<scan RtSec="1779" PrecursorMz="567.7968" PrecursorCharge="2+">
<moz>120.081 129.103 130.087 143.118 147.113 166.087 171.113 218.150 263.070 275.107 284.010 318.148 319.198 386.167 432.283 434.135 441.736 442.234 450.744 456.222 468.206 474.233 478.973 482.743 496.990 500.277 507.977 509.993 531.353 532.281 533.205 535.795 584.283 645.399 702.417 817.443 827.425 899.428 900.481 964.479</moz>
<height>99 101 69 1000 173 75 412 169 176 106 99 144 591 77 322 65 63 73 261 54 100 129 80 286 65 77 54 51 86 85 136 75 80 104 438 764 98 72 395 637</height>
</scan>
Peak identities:
mz,ion
147.113,y1
218.150,y2
319.198,y3
432.283,y4
531.353,y5
645.399,y6
702.417,y7
817.443,y8
964.479,y9
482.743,y9(2+)
532.281,y10(2+)
171.113,b2
318.148,b3
129.103,y1-H2O
130.087,y1-NH3
900.481,y9-CH4SO
450.744,y9-CH4SO(2+)
474.233,y9-NH3(2+)
500.277,y10-CH4SO(2+)
899.428,b9-H2O
143.118,a2
535.795,precursor-CH4SO(2+)
263.070,int M(+15.99)D
386.167,int DGNV
434.135,int M(+15.99)DGN
ID: AVM(+15.99)DGNVITAK - 0.99
Modifications: oxidation on M3 | Chemical formula: C47H83N13O17S | Precursor error: +3.5 ppm | Explained intensity: 84% | Bond coverage: 10 of 10 | Source protein: Ketimine reductase mu-crystallin (CRYM, Q14894) | Protein's organism: Homo sapiens | Precursor neutral mass: 1133.579 Da | Stretches of unproven order: none

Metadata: Sample organism: Homo sapiens. The experiment used HCD for fragmentation.